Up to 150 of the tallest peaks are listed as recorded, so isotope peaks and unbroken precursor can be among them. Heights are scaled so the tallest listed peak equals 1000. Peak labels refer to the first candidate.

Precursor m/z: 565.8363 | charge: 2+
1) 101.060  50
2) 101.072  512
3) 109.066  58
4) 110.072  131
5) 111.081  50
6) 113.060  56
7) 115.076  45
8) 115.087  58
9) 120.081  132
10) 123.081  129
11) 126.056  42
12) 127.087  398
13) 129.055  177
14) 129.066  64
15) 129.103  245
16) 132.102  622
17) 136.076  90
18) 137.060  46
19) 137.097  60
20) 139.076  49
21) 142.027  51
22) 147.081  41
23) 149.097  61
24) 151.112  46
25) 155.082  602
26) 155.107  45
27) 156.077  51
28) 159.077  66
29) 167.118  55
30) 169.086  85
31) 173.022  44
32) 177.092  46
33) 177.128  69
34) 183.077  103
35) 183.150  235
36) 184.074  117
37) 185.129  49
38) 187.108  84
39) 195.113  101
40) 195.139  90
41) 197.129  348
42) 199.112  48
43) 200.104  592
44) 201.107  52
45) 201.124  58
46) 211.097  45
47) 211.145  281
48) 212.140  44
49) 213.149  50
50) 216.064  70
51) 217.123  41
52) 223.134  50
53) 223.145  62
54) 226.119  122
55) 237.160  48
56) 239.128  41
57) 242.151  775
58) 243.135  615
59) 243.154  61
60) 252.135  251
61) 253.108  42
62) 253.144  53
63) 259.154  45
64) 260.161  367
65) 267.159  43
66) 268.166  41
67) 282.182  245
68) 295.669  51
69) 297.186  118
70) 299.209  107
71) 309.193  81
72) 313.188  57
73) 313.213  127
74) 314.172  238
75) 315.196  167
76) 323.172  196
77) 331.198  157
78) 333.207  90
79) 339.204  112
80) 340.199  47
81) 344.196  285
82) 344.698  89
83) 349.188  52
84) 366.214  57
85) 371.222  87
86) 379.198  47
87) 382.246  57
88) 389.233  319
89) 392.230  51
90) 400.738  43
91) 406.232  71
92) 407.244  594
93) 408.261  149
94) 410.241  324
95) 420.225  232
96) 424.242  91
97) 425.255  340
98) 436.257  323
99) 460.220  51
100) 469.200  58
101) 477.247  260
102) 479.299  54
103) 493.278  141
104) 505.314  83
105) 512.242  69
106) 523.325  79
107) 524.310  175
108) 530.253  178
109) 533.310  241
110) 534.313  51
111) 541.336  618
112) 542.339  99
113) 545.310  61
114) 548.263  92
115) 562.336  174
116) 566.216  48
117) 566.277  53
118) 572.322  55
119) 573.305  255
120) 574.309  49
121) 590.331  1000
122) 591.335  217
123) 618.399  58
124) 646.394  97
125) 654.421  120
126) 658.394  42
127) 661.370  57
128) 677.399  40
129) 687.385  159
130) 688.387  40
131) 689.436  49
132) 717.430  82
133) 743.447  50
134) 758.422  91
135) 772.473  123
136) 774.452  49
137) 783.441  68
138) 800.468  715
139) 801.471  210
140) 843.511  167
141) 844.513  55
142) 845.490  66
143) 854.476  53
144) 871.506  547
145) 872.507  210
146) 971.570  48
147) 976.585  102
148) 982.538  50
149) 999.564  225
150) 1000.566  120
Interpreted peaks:
- 132.102: y1 +I
- 260.161: y2 +Q
- 331.198: y3 +A
- 541.336: y5 +PL
- 654.421: y6 +L
- 976.585: y9 +PPQ
- 155.082: b2 +GP
- 252.135: b3 +P
- 349.188: b4 +P
- 477.247: b5 +Q
- 590.331: b6 +L
- 687.385: b7 +P
- 800.468: b8 +L
- 871.506: b9 +A
- 999.564: b10 +Q
- 242.151: y2-H2O
- 243.135: y2-NH3
- 313.188: y3-H2O
- 314.172: y3-NH3
- 524.310: y5-NH3
- 460.220: b5-NH3
- 572.322: b6-H2O
- 573.305: b6-NH3
- 783.441: b8-NH3
- 854.476: b9-NH3
- 982.538: b10-NH3
- 127.087: a2
- 562.336: a6
- 772.473: a8
- 843.511: a9
- 971.570: a10
- 282.182: PLA internal
- 323.172: PPQ internal
- 339.204: PQL internal
- 410.241: PLAQ internal
- 420.225: PPPQ internal
- 436.257: PPQL internal
- 533.310: PPPQL internal
- 646.394: PPQLPL internal
- 101.072: Q immonium
- 243.154: y2-H2O+i
- 534.313: PPPQL internal+i
- 542.339: y5+i
- 574.309: b6-NH3+i
- 591.335: b6+i
- 688.387: b7+i
- 801.471: b8+i
- 844.513: a9+i
- 872.507: b9+i
- 1000.566: b10+i
Sequences that fit: {"GPPPQLPLAQI": "secure, 98%"}
PTMs: none
Elemental formula: C53H87N13O14
Monoisotopic mass: 1129.6495 Da
Mass error: +7.5 ppm
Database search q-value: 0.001
From protein: Brevican core protein (Bcan, Q61361)
Location: 792-802
Species: Mus musculus
Measured neutral mass: 1129.658 Da
Residues whose order the peaks leave open: G1-P2

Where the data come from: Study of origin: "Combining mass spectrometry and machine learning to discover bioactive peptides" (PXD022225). Derived from Mus musculus. Experimental condition: material: brain; strain: C57BL/KS; genotype: Lepr db/+; health: lean control; time: age 15 weeks. No protease step here; the peptides were measured undigested. Fragmentation used: HCD.